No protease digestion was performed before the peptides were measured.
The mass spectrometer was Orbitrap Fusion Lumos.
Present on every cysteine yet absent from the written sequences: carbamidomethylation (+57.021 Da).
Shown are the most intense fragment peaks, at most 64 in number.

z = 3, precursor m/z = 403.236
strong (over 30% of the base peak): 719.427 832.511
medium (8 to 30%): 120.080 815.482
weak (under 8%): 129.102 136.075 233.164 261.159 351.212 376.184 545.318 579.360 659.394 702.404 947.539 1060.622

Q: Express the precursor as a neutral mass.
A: Using (m/z − 1.00728) × 3, the mass is 1206.686 Da.

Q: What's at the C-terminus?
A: Leucine or isoleucine, written L/I.

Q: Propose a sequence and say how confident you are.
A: {"FLDPRYKRL": "secure, 99%"}

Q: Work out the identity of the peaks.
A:
ion	m/z
imm F	120.080
imm Y	136.075
a2	233.164
b2	261.159
b3	376.184
PRYK internal	545.318
y4	579.360
y6-NH3	815.482
y6	832.511
y7	947.539
y8	1060.622

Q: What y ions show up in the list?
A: y4, y6, y7 and y8.

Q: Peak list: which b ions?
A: b2 and b3.

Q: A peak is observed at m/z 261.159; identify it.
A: The peak at m/z 261.159 is the ion b2, which here means the first 2 residues (FL), charge 1+.